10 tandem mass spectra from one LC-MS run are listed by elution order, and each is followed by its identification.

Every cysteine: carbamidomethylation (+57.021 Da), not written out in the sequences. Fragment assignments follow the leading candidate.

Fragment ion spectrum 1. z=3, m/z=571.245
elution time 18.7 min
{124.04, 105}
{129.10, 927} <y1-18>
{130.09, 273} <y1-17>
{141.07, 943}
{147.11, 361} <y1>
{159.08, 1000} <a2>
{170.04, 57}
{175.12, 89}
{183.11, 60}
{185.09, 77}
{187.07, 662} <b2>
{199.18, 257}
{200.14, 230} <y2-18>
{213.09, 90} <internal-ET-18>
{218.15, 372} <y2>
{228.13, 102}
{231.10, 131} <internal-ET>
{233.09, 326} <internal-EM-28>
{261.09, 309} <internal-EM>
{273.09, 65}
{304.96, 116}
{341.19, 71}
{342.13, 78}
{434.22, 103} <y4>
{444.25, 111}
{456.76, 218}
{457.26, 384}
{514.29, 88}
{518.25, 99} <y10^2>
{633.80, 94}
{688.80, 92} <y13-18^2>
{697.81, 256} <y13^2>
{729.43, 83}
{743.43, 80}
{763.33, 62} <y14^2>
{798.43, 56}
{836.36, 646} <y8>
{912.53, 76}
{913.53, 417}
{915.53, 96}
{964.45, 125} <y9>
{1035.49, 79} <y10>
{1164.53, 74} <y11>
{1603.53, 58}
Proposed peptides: {"GEMETEAKGESESEAK": "99%"}

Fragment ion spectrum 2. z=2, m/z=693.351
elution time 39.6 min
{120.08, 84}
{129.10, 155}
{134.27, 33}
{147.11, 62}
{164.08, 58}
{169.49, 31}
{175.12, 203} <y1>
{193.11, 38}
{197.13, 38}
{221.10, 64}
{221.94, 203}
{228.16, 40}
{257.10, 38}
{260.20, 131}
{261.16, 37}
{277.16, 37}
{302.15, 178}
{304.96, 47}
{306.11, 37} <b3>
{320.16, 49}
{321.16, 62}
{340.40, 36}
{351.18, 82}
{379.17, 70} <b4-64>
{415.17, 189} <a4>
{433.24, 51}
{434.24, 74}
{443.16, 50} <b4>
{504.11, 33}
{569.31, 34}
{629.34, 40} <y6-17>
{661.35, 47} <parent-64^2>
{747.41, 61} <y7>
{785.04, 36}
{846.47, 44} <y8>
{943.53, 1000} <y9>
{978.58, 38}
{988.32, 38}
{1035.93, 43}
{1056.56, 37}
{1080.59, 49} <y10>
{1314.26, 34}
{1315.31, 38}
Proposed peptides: {"ASM(ox)HPVTAMLVGR": "90%"}

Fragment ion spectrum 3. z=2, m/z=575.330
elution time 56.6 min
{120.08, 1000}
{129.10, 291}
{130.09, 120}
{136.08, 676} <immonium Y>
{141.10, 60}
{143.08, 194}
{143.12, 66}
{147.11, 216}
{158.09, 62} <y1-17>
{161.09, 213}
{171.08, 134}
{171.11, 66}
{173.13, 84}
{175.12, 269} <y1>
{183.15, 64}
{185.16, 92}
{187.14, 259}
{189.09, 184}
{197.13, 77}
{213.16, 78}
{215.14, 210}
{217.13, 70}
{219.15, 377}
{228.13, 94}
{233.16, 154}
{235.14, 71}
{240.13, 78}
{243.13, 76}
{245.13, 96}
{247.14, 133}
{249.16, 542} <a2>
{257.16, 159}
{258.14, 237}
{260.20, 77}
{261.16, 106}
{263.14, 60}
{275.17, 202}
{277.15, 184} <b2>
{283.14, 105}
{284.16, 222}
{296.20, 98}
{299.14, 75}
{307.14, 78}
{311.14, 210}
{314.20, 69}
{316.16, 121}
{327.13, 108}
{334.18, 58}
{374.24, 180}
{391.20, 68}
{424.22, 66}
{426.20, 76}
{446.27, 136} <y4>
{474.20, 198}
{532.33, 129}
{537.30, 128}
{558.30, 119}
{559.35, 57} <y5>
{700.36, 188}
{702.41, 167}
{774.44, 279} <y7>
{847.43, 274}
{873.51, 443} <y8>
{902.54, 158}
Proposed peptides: {"YIVSQLGLTR": "99%"}

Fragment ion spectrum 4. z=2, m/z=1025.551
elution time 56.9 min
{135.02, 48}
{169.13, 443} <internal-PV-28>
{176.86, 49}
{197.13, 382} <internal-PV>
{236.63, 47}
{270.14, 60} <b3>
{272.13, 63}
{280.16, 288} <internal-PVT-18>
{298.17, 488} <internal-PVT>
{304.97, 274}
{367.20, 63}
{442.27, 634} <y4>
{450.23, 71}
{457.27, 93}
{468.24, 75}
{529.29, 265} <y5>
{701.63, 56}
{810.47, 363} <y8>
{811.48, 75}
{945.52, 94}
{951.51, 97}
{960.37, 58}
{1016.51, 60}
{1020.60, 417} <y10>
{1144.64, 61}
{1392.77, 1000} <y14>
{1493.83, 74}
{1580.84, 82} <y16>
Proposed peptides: {"TAPVTSTPSSTPIPALSPPTK": "90%"}

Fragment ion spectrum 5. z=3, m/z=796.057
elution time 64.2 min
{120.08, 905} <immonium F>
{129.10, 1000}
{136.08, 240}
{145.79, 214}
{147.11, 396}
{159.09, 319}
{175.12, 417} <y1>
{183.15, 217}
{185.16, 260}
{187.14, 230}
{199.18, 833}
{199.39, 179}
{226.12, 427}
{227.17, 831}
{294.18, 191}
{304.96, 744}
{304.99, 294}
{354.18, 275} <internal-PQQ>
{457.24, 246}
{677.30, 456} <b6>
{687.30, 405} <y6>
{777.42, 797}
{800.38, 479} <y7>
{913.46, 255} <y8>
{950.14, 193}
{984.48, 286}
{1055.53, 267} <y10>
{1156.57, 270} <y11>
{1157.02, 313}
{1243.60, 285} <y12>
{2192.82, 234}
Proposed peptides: {"HFFSGTPQQLSTAALLSGCHAR": "90%"}

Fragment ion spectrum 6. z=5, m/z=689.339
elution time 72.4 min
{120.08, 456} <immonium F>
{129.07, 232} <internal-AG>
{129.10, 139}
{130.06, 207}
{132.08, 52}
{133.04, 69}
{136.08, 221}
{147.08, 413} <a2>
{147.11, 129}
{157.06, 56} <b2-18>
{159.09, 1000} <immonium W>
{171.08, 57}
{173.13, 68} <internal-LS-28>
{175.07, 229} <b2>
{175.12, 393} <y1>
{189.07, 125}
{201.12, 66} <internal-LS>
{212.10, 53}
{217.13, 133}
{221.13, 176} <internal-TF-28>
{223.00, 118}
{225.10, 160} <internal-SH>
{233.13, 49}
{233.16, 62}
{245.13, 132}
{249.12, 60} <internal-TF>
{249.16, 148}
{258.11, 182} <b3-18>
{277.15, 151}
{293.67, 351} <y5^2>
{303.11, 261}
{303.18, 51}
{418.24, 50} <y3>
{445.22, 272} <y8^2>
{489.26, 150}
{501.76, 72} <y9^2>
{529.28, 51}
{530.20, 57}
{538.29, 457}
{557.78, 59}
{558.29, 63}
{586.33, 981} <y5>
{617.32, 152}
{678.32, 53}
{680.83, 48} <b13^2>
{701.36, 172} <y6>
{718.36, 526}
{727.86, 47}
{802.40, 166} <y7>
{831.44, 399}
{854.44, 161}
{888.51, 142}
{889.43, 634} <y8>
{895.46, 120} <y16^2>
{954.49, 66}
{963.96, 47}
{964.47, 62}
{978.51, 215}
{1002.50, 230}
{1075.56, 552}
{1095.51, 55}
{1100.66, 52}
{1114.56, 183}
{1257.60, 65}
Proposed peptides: {"SSTFLSHSLSNQAGVHQSLVSSWLSTDPAKDR": "90%"}

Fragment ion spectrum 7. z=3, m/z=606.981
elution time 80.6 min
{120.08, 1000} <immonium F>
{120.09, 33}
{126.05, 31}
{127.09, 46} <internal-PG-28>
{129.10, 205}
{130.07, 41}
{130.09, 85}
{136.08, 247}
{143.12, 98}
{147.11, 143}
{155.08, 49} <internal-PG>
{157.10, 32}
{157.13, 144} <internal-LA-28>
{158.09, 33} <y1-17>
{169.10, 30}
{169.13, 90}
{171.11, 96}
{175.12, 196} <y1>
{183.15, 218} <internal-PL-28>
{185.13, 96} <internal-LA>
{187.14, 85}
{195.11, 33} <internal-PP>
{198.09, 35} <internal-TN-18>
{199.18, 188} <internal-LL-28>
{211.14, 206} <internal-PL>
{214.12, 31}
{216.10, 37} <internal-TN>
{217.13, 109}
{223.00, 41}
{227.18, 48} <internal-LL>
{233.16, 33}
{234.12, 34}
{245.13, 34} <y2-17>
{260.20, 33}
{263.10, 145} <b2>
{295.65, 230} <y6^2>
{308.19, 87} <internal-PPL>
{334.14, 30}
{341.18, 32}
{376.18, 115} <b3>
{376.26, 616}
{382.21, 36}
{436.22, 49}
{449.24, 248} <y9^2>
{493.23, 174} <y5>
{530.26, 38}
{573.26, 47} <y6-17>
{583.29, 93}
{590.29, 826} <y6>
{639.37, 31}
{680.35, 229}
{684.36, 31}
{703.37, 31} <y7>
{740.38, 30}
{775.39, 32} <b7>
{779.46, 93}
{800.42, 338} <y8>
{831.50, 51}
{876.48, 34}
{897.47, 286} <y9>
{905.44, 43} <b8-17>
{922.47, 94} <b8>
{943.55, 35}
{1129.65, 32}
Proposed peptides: {"FDLLATNFPPLPGSSSR": "99%"}

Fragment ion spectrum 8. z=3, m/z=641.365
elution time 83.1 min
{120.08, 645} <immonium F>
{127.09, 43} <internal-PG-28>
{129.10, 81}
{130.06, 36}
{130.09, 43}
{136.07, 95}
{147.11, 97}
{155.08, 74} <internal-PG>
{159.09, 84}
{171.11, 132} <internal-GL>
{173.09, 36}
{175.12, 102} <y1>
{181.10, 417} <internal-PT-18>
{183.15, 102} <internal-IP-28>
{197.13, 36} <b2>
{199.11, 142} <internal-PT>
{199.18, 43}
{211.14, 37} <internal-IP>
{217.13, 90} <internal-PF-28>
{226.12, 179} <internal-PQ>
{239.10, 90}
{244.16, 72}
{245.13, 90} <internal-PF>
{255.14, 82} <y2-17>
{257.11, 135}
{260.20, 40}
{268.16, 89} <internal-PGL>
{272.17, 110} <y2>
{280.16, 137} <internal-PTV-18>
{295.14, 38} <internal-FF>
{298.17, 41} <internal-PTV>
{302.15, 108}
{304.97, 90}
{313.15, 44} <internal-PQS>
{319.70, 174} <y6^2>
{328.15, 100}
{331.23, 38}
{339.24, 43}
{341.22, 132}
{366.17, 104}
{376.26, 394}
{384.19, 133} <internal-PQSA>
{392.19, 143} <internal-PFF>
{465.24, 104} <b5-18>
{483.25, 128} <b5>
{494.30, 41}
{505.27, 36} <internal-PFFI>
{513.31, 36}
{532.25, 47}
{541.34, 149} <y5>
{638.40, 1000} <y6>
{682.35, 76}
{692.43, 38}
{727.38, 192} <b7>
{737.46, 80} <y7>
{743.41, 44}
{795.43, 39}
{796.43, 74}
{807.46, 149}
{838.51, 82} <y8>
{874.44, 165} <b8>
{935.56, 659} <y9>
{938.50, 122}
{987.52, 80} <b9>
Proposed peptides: {"VPQSAPFFIPTVPGLVPR": "99%"}

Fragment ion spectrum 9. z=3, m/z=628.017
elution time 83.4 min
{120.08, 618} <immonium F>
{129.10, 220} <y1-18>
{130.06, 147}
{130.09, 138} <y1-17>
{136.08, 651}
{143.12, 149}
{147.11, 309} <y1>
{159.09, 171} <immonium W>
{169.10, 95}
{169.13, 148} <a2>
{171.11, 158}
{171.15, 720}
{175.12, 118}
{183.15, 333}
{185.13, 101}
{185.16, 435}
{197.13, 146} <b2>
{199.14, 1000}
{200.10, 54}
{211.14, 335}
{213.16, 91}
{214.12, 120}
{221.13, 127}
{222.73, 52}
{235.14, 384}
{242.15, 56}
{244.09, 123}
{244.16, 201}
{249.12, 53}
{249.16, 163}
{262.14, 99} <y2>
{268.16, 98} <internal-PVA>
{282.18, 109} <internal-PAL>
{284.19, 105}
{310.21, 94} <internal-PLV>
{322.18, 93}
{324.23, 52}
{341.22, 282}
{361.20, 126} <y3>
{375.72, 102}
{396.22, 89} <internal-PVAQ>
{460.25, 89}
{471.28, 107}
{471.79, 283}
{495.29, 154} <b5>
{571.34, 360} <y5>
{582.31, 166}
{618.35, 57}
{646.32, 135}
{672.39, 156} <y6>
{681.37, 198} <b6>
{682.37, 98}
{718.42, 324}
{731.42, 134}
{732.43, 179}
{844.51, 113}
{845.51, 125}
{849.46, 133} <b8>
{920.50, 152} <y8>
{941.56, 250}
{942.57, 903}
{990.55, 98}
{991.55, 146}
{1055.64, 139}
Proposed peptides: {"VPVAQWPALTFTPLVDK": "99%"}
Probable second peptide in the scan: VVIPLLQELTK, 2+, precursor 626.89. Ions: b2 199.14, y5 618.35, y6 731.42, y7 844.51, y8 941.56

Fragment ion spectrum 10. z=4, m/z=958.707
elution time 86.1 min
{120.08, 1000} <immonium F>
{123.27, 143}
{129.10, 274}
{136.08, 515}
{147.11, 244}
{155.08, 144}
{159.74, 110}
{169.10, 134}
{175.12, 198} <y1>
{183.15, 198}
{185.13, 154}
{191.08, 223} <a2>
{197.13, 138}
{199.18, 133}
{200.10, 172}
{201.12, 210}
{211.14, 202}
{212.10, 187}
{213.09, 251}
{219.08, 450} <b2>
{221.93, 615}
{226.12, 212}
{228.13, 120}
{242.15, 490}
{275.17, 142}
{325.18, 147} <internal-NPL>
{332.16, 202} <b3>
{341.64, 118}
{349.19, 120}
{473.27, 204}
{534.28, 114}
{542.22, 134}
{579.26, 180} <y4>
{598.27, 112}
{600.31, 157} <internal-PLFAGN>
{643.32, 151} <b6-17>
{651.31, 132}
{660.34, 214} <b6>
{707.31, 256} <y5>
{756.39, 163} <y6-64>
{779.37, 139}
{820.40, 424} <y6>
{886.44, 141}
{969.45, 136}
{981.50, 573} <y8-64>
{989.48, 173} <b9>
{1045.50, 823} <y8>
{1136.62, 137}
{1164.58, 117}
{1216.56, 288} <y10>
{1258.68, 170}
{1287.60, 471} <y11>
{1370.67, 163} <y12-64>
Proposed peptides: {"SMLQSLSQNPDLAAQMMLNNPLFAGNPQLQEQM(ox)R": "90%"}

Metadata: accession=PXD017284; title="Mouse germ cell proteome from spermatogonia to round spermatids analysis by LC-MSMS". The sample derives from Mus musculus. The protease used was trypsin. The fragmentation method was HCD, and the measurements were made on Q Exactive HF.